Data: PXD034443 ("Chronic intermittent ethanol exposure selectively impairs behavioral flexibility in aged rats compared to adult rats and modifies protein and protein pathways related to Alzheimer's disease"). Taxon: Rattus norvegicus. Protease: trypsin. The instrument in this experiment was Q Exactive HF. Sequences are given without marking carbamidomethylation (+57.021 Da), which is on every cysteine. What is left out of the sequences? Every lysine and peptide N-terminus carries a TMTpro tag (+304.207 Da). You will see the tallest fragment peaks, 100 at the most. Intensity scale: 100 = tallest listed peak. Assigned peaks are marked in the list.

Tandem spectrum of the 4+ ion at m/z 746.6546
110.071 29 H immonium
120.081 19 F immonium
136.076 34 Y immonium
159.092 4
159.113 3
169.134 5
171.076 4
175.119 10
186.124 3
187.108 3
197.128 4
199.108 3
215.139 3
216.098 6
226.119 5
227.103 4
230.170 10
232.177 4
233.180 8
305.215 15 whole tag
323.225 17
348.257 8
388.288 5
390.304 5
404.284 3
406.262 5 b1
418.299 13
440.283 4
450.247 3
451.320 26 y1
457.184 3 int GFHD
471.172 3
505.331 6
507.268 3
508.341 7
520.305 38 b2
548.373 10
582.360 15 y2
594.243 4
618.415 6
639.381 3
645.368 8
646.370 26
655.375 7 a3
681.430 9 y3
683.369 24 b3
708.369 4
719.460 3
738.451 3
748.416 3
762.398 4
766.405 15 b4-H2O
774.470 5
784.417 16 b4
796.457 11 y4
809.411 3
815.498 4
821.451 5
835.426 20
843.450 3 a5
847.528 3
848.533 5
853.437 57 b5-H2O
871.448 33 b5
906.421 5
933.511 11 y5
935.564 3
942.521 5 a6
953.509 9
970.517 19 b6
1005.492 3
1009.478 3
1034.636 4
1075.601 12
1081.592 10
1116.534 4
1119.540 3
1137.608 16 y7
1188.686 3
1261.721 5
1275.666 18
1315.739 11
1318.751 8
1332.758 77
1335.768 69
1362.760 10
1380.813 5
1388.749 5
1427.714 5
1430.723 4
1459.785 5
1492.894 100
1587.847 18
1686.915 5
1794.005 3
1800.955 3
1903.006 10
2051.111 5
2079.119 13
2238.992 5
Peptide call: TNYTSVLTNVGAALHGFHDVMK
Confidence: 99%
Modified residues: only the fixed ones; Elemental formula: C121[13C]14H213N31[15N]4O38S; Calculated mass: 2982.5883 Da; Error: +0.3 ppm; Intensity explained: 36%; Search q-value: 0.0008; Observed mass: 2982.589 Da; Order not fixed by the main ion series: L7-H15, G16-F17